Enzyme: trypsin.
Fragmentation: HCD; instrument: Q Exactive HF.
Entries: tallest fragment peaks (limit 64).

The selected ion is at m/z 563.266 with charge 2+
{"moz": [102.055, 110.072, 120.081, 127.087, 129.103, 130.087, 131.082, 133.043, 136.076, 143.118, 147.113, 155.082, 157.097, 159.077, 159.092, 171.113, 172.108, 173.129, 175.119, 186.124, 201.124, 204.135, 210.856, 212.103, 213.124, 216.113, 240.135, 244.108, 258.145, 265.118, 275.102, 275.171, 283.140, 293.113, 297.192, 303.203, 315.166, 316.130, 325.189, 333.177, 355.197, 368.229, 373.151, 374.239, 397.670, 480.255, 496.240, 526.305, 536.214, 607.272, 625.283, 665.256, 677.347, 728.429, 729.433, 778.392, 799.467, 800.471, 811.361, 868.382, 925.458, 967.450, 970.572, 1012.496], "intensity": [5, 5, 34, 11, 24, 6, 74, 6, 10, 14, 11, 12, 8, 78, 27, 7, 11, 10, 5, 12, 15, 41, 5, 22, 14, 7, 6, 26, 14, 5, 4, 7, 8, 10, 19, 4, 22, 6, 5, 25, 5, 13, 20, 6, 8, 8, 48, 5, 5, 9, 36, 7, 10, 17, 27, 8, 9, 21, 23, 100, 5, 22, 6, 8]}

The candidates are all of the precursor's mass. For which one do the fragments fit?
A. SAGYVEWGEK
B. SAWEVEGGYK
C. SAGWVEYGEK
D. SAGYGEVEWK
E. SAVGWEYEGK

E; SAVGWEYEGK. Number of matched b and y ions: 5 for A, 3 for B, 6 for C, 3 for D and 11 for E.

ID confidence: almost certain, 99%
Assigned peaks:
y1: 147.113
y2: 204.135
y3: 333.177
y4: 496.240
y5: 625.283
y6: 811.361
y7: 868.382
y8: 967.450
b2: 159.077
b3: 258.145
b4: 315.166
y1-H2O: 129.103
y1-NH3: 130.087
y2-H2O: 186.124
y5-H2O: 607.272
y6-NH3^2: 397.670
b3-H2O: 240.135
a2: 131.082
internal AV-CO: 143.118
internal VG: 157.097
internal AV: 171.113
internal GW-CO: 216.113
internal GW: 244.108
internal EY-CO: 265.118
internal EY-H2O: 275.102
internal EY: 293.113
internal WE: 316.130
internal GWE: 373.151
internal GWEY: 536.214
Imm-E: 102.055
Imm-Y: 136.076
Imm-W: 159.092
Probable second peptide in the scan: GPGLAPTGVVAGK, 2+, precursor 562.33. Ions: b2 155.082, b3 212.103, y3 275.171, b4 325.189, y4 374.239, y8 728.429, y9 799.467